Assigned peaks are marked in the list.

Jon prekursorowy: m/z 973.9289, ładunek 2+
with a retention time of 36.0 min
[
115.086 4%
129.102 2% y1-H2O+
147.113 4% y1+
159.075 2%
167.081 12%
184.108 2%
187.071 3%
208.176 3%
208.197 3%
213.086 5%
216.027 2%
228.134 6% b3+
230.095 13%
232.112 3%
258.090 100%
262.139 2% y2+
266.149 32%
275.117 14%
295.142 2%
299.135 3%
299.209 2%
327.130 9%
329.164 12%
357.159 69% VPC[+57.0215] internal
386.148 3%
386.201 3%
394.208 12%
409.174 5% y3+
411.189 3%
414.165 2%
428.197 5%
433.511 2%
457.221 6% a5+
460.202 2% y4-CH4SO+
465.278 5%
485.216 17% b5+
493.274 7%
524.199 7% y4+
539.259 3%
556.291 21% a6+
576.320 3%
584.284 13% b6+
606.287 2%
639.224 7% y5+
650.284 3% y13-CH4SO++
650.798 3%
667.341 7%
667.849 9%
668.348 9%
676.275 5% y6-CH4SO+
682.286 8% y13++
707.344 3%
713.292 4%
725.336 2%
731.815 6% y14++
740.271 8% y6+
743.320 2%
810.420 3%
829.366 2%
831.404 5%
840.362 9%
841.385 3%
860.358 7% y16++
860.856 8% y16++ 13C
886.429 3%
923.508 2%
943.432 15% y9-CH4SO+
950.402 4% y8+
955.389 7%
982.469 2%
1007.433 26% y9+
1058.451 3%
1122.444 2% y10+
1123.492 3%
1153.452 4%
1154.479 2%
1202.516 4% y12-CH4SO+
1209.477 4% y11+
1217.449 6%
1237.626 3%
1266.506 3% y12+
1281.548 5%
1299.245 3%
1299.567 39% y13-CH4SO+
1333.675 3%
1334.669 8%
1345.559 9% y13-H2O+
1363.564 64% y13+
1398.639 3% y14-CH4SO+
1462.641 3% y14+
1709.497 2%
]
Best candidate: AGVPC[+57.0215]VPGSDGPLTDDM[+15.9949]DK
ID confidence: high
Formula: C79H127N21O32S2; Monoisotopic mass: 1945.8397 Da; Share of listed intensity explained: 50%; Bond coverage: 14 of 18; Neutral mass: 1945.843 Da

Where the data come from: The enzyme used for digestion was trypsin. The spectra come from Q Exactive, and fragmentation was by HCD.